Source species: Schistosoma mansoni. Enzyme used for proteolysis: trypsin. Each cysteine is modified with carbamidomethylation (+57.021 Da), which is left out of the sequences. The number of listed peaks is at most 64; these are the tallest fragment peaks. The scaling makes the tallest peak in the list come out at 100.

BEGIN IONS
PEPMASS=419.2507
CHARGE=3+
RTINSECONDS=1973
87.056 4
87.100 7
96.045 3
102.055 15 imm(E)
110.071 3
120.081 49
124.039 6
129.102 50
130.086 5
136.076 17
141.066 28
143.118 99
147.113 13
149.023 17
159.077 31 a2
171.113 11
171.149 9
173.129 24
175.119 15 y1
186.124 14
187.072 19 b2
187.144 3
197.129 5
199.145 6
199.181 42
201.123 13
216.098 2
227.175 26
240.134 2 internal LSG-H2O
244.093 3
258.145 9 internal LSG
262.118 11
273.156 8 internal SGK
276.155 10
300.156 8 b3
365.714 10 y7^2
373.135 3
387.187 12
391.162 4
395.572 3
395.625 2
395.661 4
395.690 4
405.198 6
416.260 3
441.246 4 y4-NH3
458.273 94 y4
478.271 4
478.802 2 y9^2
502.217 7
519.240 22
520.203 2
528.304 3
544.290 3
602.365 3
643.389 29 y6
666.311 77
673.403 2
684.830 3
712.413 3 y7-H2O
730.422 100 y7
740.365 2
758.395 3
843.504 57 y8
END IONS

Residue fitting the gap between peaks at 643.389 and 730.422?
Spacing 87.033 -> serine (S), residue mass 87.032.

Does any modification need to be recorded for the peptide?
The answer is no.

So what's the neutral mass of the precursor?
1254.730 Da = 3 × (m/z − 1.00728).

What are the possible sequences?
GEILLSGKPVSR, confident

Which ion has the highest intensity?
The m/z 730.422 peak is y7, meaning the last 7 residues (SGKPVSR), charge 1+.

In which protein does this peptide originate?
long-chain-fatty-acid--CoA ligase (A0A3Q0KJU6), residues 548 to 559.

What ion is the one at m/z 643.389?
The identity of the m/z 643.389 peak is y6: the last 6 residues (GKPVSR), charge 1+.